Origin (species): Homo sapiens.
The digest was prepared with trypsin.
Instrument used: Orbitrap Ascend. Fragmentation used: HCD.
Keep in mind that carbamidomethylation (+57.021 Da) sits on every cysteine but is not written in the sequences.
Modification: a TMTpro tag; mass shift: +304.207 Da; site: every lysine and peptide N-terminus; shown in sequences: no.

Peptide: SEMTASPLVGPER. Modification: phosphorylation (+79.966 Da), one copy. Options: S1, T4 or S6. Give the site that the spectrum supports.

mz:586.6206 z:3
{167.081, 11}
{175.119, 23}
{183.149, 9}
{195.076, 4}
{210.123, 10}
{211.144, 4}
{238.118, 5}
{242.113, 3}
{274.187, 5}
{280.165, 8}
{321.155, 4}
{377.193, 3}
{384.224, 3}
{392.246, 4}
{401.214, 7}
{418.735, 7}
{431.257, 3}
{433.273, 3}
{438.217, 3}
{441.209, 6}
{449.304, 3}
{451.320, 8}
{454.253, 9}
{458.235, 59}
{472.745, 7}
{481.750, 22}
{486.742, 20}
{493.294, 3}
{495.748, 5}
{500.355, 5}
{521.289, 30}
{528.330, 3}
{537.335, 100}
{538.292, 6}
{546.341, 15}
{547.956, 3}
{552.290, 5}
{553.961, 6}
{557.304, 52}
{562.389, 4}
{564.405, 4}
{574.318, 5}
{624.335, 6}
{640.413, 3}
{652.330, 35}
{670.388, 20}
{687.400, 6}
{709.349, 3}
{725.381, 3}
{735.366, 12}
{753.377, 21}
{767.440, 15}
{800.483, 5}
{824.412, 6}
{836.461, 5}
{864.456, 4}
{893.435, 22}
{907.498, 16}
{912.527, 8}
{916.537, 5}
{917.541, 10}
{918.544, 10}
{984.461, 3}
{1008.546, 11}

Evidence: b4 at 753.377 and b5 at 824.412. Fits S6. Does not fit T4. Fits S6, not S1: b2 at 521.289, b3 at 652.330 and b4 at 753.377. Modification site S6, peptide SEMTAS(ph)PLVGPER.

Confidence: 99%
Annotated peaks:
y4: 458.235
y5: 557.304
b3: 652.330
b2: 521.289
y1: 175.119
b6-98: 893.435
b4: 753.377
y6: 670.388
y9-98: 907.498
y7: 767.440
b4-18: 735.366
y10-98: 1008.546
PL-28 internal: 183.149
y9-98(2+): 454.253
y8-98(2+): 418.735
y3: 401.214
y4-17: 441.209
precursor-98(3+): 553.961
a3: 624.335
b5: 824.412
y8-98: 836.461
PL internal: 211.144
b1: 392.246
y7(2+): 384.224
a4: 725.381
a2: 493.294